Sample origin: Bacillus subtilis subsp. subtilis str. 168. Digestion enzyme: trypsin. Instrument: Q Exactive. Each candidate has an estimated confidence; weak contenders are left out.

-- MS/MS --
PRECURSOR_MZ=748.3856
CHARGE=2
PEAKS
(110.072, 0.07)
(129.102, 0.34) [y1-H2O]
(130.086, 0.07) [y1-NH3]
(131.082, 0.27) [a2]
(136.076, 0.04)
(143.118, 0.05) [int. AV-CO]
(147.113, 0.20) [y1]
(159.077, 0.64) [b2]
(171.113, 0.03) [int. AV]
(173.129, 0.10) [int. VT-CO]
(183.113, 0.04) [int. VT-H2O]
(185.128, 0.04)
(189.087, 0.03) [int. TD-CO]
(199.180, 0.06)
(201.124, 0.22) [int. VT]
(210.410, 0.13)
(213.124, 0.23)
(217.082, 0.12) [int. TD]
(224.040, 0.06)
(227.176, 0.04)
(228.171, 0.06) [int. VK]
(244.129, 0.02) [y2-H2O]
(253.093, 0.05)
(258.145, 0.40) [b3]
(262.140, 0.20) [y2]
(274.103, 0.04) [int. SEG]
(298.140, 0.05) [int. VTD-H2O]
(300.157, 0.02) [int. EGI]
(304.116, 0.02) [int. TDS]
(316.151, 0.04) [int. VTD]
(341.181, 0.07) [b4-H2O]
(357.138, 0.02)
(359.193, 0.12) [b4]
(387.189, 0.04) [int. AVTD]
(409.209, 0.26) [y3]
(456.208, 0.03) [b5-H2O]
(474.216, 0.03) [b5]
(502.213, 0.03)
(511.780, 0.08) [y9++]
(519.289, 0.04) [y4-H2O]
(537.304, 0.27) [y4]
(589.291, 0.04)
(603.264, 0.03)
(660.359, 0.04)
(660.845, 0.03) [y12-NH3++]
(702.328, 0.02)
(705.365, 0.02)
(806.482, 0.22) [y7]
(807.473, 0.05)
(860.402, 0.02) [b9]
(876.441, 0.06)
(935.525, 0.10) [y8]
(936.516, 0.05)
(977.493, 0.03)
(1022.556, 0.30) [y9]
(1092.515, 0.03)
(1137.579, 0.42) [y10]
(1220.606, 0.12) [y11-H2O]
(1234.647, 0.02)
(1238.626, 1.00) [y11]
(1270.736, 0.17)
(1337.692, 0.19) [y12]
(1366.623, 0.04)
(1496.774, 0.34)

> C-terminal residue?
K (lysine).

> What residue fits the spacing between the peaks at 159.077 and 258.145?
Subtraction gives 99.068, which matches the residue mass of valine (V) (99.068).

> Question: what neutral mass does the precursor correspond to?
Evaluating 2 × (m/z − 1.00728) gives 1494.757 Da.

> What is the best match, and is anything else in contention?
SAVTDSEGIVKFDK (99%)